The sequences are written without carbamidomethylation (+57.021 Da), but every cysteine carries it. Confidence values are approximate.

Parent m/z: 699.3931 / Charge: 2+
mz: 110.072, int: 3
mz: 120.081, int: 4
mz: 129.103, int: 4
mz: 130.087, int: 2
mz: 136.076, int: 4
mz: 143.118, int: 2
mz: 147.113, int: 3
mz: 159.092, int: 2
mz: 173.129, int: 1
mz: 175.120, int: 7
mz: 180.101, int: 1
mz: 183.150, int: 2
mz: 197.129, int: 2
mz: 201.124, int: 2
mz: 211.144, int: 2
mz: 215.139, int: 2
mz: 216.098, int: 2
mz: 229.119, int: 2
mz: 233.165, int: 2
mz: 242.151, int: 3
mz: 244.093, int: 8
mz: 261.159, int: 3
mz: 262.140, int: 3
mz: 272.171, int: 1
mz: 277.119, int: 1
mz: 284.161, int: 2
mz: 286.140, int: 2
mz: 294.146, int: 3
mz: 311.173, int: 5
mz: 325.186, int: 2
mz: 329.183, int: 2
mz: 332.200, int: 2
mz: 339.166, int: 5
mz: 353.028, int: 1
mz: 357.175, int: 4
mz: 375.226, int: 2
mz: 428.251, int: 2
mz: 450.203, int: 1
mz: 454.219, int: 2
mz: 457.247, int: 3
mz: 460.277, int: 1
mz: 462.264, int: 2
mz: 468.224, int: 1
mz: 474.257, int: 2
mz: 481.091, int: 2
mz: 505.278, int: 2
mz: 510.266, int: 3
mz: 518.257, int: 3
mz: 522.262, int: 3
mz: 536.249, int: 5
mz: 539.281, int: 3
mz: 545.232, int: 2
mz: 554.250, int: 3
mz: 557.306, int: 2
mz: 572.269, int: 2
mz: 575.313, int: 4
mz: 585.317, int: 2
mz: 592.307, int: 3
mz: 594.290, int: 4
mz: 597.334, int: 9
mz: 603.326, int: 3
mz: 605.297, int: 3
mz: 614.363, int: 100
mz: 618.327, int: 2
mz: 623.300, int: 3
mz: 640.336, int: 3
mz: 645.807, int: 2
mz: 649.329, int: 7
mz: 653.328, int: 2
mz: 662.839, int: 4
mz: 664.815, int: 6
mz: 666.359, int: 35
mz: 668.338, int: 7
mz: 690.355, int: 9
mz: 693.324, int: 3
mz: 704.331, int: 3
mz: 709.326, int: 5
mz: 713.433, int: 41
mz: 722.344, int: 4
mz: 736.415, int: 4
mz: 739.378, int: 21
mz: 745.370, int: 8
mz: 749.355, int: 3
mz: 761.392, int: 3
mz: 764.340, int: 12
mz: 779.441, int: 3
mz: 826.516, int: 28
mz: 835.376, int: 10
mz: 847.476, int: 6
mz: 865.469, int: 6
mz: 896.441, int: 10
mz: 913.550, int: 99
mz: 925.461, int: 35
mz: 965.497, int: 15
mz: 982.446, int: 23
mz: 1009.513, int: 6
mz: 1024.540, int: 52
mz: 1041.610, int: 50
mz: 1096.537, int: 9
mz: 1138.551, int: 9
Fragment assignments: {"614.363": "y6", "913.550": "y9", "1041.610": "y10", "713.433": "y7", "826.516": "y8", "597.334": "y6-NH3", "244.093": "b2", "175.120": "y1", "339.166": "b3-H2O", "357.175": "b3", "242.151": "LQ internal", "201.124": "SL internal", "329.183": "a3", "325.186": "VPGA internal", "215.139": "TL internal", "216.098": "a2", "572.269": "b5", "197.129": "VP internal", "428.251": "QSLV internal", "173.129": "SL-CO internal"}
Sequence: ENLQSLVPGATLR
Assignment confidence: 99%
Other possibilities: none in contention
Monoisotopic mass: 1396.7674 Da | Backbone bonds with an ion: 7 of 12 | Protein match: SAG-related sequence SRS44 (BN1205_081610, B9QEX1) | Position in protein: 1101-1113 | Protein's organism: Toxoplasma gondii

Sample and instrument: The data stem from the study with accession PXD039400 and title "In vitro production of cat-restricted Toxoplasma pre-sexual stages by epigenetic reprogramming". Species in the dataset: Homo sapiens and Toxoplasma gondii RH. Experimental condition: strain: RH AP2XII-1 mAID / AP2XI-2 mAID; material: infected human foreskin fibroblast cells; genotype: AP2XII-1 and AP2XI-2 conditional double knockdown (auxin-inducible degron); treatment: indole-3-acetic acid (AP2 depletion); time: 48 h; medium: DMEM with 10% fetal bovine serum. Digestion was done with trypsin. Spectra from Q Exactive HF.